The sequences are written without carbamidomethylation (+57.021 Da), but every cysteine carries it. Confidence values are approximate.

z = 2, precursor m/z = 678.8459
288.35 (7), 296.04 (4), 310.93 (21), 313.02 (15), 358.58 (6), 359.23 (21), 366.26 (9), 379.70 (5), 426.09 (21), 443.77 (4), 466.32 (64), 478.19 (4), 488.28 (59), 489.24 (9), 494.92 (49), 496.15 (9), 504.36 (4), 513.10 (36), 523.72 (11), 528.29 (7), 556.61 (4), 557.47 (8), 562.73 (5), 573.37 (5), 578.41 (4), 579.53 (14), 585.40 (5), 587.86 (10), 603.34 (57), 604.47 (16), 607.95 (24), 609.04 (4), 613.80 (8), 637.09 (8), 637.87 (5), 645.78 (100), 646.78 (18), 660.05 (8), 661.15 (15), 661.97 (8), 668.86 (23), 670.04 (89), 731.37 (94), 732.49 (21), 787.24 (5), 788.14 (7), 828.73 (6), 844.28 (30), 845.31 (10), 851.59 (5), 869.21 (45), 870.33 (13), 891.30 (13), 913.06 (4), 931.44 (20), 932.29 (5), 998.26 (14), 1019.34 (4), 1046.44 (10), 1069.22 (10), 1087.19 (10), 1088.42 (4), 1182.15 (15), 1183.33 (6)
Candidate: (-17.03)-QAQDSIKDEAIR
Posterior probability: 99%
Other possibilities: none found
PTMs: cyclisation to pyroglutamate on the N-terminus
Theoretical neutral mass: 1355.6681 Da
Precursor error: +6.7 ppm
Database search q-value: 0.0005
Order taken from the database: Q1-A2, I11-R12
Peak assignments:
- y2, 288.35
- b3, 310.93
- y3, 359.23
- y6^2, 366.26
- b4, 426.09
- y8^2, 466.32
- y4, 488.28
- y4 M+1, 489.24
- b5-H2O, 494.92
- b5, 513.10
- y9^2, 523.72
- y10^2, 587.86
- y5, 603.34
- y5 M+1, 604.47
- prec-H2O^2, 670.04
- y6, 731.37
- y6 M+1, 732.49
- y7, 844.28
- y7 M+1, 845.31
- b8, 869.21
- b8 M+1, 870.33
- y8, 931.44
- y8 M+1, 932.29
- b9, 998.26
- y9, 1046.44
- b10, 1069.22

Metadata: The sample was sourced from Trichococcus patagoniensis. Recorded for this sample: strain: DSM 18806T; material: cells; treatment: growth at 30 °C; extract: French press lysate, in-gel tryptic digest; fraction: gel slice c. The peptides come from proteins digested with trypsin. Recorded with CID fragmentation (instrument: LTQ Orbitrap). Fragment tolerance: 0.5 m/z.